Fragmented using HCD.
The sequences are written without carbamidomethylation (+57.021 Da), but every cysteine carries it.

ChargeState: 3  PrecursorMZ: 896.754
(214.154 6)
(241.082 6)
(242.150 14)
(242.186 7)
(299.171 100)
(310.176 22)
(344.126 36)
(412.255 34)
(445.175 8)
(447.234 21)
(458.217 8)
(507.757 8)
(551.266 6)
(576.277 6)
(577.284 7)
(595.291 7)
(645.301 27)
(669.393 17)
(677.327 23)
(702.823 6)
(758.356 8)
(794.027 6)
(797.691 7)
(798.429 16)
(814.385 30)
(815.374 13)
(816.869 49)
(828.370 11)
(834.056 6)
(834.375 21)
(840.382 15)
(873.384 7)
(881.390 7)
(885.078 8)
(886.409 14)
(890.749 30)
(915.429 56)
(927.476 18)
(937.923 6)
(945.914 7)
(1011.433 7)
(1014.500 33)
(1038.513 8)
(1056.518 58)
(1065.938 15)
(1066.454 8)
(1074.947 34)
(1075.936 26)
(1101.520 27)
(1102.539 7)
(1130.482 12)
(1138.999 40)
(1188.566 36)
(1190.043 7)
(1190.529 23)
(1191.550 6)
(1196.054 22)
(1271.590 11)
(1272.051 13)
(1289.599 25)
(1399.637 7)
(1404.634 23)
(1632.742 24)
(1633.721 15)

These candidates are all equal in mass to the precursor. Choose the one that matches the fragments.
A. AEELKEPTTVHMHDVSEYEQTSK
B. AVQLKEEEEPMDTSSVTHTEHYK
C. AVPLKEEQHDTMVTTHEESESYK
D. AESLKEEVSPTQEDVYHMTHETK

B, i.e. AVQLKEEEEPMDTSSVTHTEHYK. How many b and y ions does each candidate match? 1 for A, 33 for B, 3 for C and 1 for D.

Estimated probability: 99%
Ion assignments: 214.15 int QL-CO | 242.15 int QL | 242.19 int LK | 299.17 b3 | 310.18 y2 | 344.13 int PMD | 412.26 b4 | 445.18 int PMDT | 447.23 y3 | 458.22 y7++ | 507.76 y8++ | 551.27 y9++ | 576.28 y4 | 577.28 b10++ | 645.30 y11++ | 669.39 b6 | 677.33 y5 | 702.82 y12++ | 798.43 b7 | 814.39 y6 | 816.87 y14++ | 881.39 y15++ | 890.75 precursor-H2O+++ | 915.43 y7 | 927.48 b8 | 937.92 b17++ | 945.91 y16++ | 1014.50 y8 | 1038.51 b9-H2O | 1056.52 b9 | 1065.94 y18-H2O++ | 1066.45 y18-NH3++ | 1074.95 y18++ | 1101.52 y9 | 1130.48 y19-NH3++ | 1139.00 y19++ | 1188.57 y10 | 1190.04 b21++ | 1271.59 b22++ | 1289.60 y11 | 1399.64 b12 | 1404.63 y12 | 1632.74 y14